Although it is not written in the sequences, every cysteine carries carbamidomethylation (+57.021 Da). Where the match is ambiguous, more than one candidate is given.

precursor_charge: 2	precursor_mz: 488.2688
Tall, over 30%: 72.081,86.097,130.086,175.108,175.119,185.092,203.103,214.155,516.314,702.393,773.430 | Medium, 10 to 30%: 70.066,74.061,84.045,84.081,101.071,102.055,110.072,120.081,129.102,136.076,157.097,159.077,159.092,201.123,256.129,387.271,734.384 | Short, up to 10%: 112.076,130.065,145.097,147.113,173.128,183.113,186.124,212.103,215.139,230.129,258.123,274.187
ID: TTAWELVR
Posterior probability: 99%
Modifications: none | Molecular formula: C44H70N12O13 | Precursor mass error: +4.6 ppm | Matched intensity: 62% | Bonds covered: 6 of 7 | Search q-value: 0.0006 | Species: Tepidanaerobacter acetatoxydans | Order not fixed by the main ion series: none
Peak annotations:
| m/z | ion |
|---|---|
| 72.081 | imm. V |
| 74.061 | a_1 |
| 84.045 | imm. E-18 |
| 86.097 | imm. L/I |
| 102.055 | imm. E |
| 159.092 | imm. W |
| 175.108 | a_2 |
| 175.119 | y_1 |
| 185.092 | b_2-18 |
| 203.103 | b_2 |
| 230.129 | internal AW-28 |
| 256.129 | b_3-18 |
| 258.123 | internal AW |
| 274.187 | y_2 |
| 387.271 | y_3 |
| 516.314 | y_4 |
| 702.393 | y_5 |
| 773.430 | y_6 |

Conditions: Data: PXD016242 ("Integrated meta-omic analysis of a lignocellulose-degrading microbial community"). Conditions of this sample: organism: SEM1b microbial consortium (Ruminiclostridium thermocellum, Coprothermobacter proteolyticus, Methanothermobacter thermautotrophicus and others); material: cells from culture; medium: spruce cellulose medium; time: 38 h. Enzyme: trypsin. Tandem mass spectra were obtained on Q Exactive by means of HCD fragmentation.